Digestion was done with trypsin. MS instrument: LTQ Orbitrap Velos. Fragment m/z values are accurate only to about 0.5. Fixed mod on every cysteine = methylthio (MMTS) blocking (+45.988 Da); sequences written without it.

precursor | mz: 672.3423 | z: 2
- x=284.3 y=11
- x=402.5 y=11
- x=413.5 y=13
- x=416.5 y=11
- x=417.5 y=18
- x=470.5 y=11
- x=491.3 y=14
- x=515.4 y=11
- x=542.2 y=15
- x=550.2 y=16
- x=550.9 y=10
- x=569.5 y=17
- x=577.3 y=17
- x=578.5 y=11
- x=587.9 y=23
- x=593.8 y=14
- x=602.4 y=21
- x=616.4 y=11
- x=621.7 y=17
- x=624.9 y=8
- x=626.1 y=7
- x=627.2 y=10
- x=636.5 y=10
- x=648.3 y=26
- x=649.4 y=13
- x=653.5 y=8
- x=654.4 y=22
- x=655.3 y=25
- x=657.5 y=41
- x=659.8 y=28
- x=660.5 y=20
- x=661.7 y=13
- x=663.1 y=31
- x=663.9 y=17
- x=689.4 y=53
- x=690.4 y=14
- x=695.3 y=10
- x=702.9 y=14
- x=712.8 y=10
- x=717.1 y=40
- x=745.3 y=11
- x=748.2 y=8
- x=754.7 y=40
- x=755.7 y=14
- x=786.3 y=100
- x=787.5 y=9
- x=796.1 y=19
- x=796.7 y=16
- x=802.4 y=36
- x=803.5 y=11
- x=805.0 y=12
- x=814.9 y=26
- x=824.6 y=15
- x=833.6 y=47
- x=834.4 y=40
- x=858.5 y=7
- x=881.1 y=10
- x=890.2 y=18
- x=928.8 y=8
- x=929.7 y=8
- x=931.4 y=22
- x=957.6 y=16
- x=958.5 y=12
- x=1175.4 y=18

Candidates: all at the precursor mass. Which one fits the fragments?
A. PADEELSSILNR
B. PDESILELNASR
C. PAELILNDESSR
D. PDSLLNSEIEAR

The answer is A. b and y ions that find a matching peak: 12 for A, 4 for B, 2 for C and 2 for D.

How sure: secure
Labelled peaks:
  689.4 y6
  802.4 y7
  663.1 prec-H2O^2+
  655.3 b6
  931.4 y8
  602.4 y5
  1175.4 y10
  542.2 b5
  690.4 y6 13C
  515.4 y4
  803.5 y7 13C